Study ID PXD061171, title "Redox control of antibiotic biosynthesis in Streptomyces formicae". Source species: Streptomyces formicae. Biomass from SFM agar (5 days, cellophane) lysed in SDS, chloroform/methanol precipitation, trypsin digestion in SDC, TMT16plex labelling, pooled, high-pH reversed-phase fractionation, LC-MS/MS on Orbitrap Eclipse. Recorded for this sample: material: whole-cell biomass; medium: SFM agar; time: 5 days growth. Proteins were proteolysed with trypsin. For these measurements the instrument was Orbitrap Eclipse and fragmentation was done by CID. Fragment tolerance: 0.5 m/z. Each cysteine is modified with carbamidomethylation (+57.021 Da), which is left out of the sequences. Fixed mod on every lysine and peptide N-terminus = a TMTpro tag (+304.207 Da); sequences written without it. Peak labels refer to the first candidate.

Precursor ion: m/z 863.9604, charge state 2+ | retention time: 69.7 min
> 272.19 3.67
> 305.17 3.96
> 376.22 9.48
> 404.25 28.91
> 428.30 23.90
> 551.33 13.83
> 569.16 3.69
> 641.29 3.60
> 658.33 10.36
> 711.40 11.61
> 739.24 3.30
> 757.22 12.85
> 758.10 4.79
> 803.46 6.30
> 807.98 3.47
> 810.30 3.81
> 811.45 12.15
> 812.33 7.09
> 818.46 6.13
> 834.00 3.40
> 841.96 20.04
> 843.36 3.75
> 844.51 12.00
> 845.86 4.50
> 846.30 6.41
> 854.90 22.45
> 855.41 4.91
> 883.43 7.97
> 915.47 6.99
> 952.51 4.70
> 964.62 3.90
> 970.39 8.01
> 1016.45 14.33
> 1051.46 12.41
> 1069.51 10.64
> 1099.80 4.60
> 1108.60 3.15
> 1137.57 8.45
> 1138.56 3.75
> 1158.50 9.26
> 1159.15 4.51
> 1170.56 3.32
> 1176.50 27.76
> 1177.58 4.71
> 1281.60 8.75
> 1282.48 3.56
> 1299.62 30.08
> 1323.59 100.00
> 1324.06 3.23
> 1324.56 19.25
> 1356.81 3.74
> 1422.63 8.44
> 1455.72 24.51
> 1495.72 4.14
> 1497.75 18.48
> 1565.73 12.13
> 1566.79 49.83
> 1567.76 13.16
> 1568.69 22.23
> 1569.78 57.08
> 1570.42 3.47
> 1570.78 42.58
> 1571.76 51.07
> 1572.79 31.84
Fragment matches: y2+ (272.19) | y4+ (428.30) | y6+ (658.33) | y8+ (844.51) | y9+ (915.47) | y10+ (1016.45) | y11+ (1176.50) | y12+ (1323.59) | b1+ (404.25) | b2+ (551.33) | b3+ (711.40) | b5+ (883.43) | b6+ (970.39) | b7+ (1069.51) | b8+ (1170.56) | b9+ (1299.62) | b10+ (1356.81) | b11+ (1455.72) | y6-NH3+ (641.29) | y11-H2O+ (1158.50) | b6-H2O+ (952.51) | b7-H2O+ (1051.46) | b9-H2O+ (1281.60) | a1+ (376.22) | parent-H2O++ (854.90) | y11+ iso1 (1177.58) | b9-H2O+ iso1 (1282.48)
Proposed peptide: VFCTASVTEGVPR
Probability correct: 99%
Modified residues: only the fixed ones | Elemental formula: C69[13C]7H124N18[15N]2O23S | Calculated monoisotopic mass: 1725.9044 Da | Error: +1.0 ppm | Bond coverage: 11 of 12 | Protein match: Ribonuclease PH (rph, A0A291Q8N0) | Protein positions: 41-53 | Species: Streptomyces formicae | Neutral mass: 1725.906 Da